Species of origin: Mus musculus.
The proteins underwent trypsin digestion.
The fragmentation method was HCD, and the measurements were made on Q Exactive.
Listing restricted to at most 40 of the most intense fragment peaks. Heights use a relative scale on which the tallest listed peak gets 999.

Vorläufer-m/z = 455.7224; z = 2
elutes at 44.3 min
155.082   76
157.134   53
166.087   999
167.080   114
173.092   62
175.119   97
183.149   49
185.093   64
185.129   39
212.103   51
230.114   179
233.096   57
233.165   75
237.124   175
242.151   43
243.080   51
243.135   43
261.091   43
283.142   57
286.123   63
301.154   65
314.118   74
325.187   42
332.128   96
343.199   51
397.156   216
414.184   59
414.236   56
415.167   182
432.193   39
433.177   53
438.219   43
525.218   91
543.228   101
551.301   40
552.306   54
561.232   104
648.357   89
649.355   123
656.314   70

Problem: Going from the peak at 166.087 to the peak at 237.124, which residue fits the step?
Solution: Gap 71.037: alanine (A), residue mass 71.037.

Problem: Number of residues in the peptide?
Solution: A total of 8 residues.

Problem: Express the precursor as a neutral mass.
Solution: The neutral mass is 909.430 Da, from (m/z − 1.00728) × 2.

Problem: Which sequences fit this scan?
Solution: {"EMATQLAF": "99%"}

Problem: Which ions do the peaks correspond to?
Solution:
155.082,AT-H2O internal
157.134,LA-CO internal
166.087,y1
173.092,AT internal
185.129,LA internal
212.103,TQ-H2O internal
230.114,TQ internal
233.096,a2
237.124,y2
242.151,QL internal
243.080,b2-H2O
261.091,b2
283.142,ATQ-H2O internal
301.154,ATQ internal
314.118,b3-H2O
325.187,TQL-H2O internal
332.128,b3
343.199,TQL internal
414.236,ATQL internal
415.167,b4-H2O
432.193,MATQ internal
433.177,b4
543.228,b5-H2O
561.232,b5
656.314,b6-H2O

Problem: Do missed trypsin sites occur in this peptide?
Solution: No missed sites.